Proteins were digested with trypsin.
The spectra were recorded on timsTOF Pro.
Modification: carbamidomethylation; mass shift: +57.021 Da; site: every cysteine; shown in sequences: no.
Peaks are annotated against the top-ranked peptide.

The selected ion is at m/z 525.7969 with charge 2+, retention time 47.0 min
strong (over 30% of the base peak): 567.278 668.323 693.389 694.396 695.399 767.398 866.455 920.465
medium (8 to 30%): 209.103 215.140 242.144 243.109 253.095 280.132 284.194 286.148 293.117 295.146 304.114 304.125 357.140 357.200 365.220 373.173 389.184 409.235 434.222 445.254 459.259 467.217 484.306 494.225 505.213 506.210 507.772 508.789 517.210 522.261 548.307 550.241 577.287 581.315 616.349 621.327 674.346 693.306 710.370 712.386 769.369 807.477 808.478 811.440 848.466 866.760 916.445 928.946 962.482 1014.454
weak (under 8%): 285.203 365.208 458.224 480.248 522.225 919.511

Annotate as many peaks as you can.
668.323 is y6, 866.455 is y8, 767.398 is y7, 567.278 is y5, 304.114 is int(TSD), 365.220 is y3, 848.466 is y8-H2O, 284.194 is b3, 550.241 is y5-NH3, 484.306 is b5, 480.248 is y4

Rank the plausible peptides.
AIVVTSDFAK
Chance of being right: 99%